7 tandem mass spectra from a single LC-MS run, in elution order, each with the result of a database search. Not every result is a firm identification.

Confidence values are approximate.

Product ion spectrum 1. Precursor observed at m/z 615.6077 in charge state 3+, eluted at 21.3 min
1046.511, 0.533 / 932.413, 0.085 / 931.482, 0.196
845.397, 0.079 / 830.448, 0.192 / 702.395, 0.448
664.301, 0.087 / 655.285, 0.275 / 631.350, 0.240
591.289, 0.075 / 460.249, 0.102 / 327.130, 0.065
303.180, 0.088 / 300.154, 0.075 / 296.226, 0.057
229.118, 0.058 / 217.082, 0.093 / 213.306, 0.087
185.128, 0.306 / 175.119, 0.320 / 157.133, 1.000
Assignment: ALEHGM[+15.9949]PPSGGM[+15.9949]GMGIDR
How sure: low, 50%
Alternative assignments: ALEHGM[+15.9949]PPSGGMGM[+15.9949]GIDR, low, 40%
Peaks accounted for for the leading candidate:
175.12,y1
460.25,y4
591.29,y5
185.13,b2
655.29,b6
157.13,a2
229.12,ID internal

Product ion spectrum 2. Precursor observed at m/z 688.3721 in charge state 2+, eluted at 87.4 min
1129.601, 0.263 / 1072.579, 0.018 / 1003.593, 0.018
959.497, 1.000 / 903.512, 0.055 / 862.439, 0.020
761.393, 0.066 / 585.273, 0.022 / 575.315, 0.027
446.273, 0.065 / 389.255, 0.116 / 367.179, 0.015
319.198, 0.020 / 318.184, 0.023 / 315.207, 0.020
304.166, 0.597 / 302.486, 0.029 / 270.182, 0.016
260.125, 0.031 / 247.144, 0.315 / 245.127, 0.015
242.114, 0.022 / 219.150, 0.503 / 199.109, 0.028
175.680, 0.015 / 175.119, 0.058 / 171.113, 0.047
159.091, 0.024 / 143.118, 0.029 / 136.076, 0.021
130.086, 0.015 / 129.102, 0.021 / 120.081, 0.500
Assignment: FVGLPTWEAISR
How sure: high, 98%
Peaks accounted for:
175.12,y1
446.27,y4
575.32,y5
761.39,y6
862.44,y7
959.50,y8
1072.58,y9
1129.60,y10
247.14,b2
304.17,b3
245.13,y2-17
219.15,a2
143.12,GL-28 internal
171.11,GL internal
199.11,PT internal
270.18,VGL internal
120.08,imm(F)
159.09,imm(W)

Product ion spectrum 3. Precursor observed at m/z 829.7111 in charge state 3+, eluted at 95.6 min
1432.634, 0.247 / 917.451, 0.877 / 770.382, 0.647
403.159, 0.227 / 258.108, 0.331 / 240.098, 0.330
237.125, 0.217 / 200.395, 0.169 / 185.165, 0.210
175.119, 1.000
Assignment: EQYAADITYGTNNEFGFDYLR
How sure: fairly high, 90%
Peaks accounted for:
175.12,y1
770.38,y6
917.45,y7
258.11,b2
240.10,b2-18
403.16,b3-18

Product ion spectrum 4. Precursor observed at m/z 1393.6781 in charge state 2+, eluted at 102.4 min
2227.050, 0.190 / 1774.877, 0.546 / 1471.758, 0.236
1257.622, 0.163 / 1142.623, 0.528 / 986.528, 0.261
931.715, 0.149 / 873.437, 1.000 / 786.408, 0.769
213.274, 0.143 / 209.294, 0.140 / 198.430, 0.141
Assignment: MDSLLTSTYSSETLDGVLSPNDTLAR
How sure: low, 45%
Alternative assignments: MDSILTSTYSSETLDGVLSPNDTLAR, low, 45%
Peaks accounted for for the leading candidate:
786.41,y7
873.44,y8
986.53,y9
1142.62,y11
1257.62,y12
1471.76,y14
1774.88,y17
2227.05,y21

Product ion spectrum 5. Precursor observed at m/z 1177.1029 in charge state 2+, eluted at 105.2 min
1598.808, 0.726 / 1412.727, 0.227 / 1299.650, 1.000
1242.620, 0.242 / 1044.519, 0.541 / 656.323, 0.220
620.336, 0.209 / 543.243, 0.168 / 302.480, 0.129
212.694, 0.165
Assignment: AVEDAGLVWIGPTPESIDALGDK
How sure: fairly high, 90%
Peaks accounted for:
1044.52,y10
1242.62,y12
1299.65,y13
1412.73,y14
1598.81,y15
543.24,b6
656.32,b7

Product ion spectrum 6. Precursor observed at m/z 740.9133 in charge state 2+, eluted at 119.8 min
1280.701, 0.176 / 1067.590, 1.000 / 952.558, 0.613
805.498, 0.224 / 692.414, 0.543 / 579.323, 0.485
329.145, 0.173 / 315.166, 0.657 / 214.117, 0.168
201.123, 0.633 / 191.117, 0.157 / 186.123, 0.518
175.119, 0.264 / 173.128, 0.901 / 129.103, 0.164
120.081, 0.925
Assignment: SLNVDFLLGYLAR
How sure: high, 99%
Peaks accounted for:
175.12,y1
579.32,y5
692.41,y6
805.50,y7
952.56,y8
1067.59,y9
1280.70,y11
201.12,b2
315.17,b3
173.13,a2
186.12,NV-28 internal
214.12,NV internal
329.15,NVD internal
120.08,imm(F)

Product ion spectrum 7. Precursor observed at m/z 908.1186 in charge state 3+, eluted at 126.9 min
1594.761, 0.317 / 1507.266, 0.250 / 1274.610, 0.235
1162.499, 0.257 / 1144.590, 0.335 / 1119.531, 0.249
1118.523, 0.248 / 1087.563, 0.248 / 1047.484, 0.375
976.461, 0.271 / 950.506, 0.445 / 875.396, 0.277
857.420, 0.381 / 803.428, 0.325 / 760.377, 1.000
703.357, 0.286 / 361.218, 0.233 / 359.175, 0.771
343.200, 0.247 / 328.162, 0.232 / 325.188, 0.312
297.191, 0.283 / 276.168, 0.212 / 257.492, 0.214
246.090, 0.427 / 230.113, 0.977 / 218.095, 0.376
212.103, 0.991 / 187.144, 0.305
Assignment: GATLSDLLDELGETYGHFASGQVSVR
How sure: fairly high, 90%
Peaks accounted for:
361.22,y3
803.43,y8
950.51,y9
1087.56,y10
1144.59,y11
1594.76,y15
976.46,y18^2+
230.11,b3
343.20,b4
1274.61,b25^2+
212.10,b3-18
325.19,b4-18
Likely interfering peptide: NMITGAAQM[+15.9949]DGAILVVAATDGPMAQTR/3 at m/z 907.11, with b2 246.09, y2 276.17, b3 359.18, y6 703.36, y7 760.38, y10 1047.48, y11 1118.52

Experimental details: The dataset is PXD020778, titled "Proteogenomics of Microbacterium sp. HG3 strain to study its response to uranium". Organism(s): Microbacterium sp. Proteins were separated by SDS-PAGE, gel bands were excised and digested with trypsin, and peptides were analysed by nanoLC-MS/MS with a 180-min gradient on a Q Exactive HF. Protein digestion was performed with trypsin. Measured on Q Exactive HF.